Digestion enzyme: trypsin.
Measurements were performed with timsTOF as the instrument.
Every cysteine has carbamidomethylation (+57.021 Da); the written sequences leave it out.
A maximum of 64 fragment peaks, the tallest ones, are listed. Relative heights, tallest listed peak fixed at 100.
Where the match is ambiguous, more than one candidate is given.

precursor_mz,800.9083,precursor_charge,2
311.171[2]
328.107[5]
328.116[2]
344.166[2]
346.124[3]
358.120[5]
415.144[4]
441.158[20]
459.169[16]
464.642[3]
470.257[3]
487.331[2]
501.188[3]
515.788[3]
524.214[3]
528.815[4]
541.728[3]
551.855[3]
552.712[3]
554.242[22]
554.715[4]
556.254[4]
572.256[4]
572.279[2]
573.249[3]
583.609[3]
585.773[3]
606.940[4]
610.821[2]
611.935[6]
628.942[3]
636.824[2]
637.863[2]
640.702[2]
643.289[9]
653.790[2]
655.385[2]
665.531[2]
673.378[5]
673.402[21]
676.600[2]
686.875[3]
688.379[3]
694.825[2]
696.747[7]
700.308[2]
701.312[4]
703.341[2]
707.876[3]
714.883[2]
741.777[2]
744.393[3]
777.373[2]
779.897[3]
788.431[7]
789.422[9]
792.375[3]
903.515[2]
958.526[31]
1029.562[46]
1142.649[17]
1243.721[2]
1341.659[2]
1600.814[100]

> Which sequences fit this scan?
[Acetyl]-ADETLAGLDEGALRK
Assignment confidence: near certain, 99%

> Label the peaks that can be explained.
precursor 1600.814
y10 1029.562
y9 958.526
b5-18 554.242
y6 673.402
b4-18 441.158
y11 1142.649
b4 459.169
b6 643.289
y7 788.431
b3 358.120
b5 572.256
y13^2+ 686.875
y14^2+ 744.393
int DET 346.124
b7 700.308
y6-18 655.385
y12 1243.721
y4 487.331

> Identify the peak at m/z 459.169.
The ion at m/z 459.169 is b4, corresponding to the first 4 residues (ADET), charge 1+.